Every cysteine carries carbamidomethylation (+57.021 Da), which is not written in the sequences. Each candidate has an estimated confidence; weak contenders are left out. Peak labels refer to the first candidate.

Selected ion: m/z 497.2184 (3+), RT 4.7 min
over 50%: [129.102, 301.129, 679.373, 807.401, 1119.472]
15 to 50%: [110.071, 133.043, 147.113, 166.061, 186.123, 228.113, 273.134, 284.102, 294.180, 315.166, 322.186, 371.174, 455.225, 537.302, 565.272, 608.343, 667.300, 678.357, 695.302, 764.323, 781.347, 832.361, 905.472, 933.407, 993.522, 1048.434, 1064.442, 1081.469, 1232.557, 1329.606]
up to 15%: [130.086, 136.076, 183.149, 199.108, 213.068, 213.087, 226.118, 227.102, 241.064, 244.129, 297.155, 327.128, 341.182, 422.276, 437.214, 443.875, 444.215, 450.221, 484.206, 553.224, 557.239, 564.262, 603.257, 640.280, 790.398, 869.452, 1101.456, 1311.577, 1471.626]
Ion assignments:
147.11: y1 +K
450.22: y4 +SSE
564.26: y5 +N
695.30: y6 +M
832.36: y7 +H
933.41: y8 +T
1048.43: y9 +D
1119.47: y10 +A
1232.56: y11 +L
1329.61: y12 +P
443.88: y12+++
371.17: b3 +CPL
557.24: b5 +AD
129.10: y1-H2O
130.09: y1-NH3
1101.46: y10-H2O
640.28: b6-H2O
133.04: a1
110.07: immonium H
Assignment: CPLADTHMNSSEK
Reliability: very strong, 99%
Modifications: only the fixed ones; Molecular formula: C59H96N18O23S2; Precursor error: -0.2 ppm; Intensity explained: 32%; Backbone bonds with an ion: 10 of 12; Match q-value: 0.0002; Neutral mass: 1488.633 Da

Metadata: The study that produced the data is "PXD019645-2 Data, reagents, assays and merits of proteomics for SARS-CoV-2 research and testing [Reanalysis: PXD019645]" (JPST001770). The proteins underwent trypsin digestion. Measurements were performed with Orbitrap Fusion Lumos as the instrument.